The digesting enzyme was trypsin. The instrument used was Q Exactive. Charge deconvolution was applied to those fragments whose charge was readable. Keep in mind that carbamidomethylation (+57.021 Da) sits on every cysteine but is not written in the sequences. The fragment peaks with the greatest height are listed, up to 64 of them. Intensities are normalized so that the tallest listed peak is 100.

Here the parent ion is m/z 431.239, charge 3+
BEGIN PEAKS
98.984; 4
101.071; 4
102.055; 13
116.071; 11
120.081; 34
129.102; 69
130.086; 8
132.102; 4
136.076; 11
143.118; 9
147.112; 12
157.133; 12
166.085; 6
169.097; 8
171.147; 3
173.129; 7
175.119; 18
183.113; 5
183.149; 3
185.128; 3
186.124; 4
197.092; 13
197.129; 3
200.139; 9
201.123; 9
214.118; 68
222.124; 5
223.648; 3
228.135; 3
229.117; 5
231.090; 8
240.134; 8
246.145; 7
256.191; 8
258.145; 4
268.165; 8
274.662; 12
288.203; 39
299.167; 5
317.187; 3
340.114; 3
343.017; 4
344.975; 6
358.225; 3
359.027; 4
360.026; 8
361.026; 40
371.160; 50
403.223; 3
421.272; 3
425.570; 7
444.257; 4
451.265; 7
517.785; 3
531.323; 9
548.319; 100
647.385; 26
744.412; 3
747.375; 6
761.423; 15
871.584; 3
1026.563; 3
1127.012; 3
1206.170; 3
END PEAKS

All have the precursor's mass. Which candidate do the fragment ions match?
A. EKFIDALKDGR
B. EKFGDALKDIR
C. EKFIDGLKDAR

B - EKFGDALKDIR. The matched b and y ions number 4 for A, 7 for B and 4 for C.

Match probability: 0.98
Fragment annotation: 288.20 is y2; 120.08 is Imm-F; 175.12 is y1; 102.06 is a1; 531.32 is y4; 240.13 is b2-H2O; 258.15 is b2; 444.26 is y8++; 517.79 is y9++; 358.23 is y6++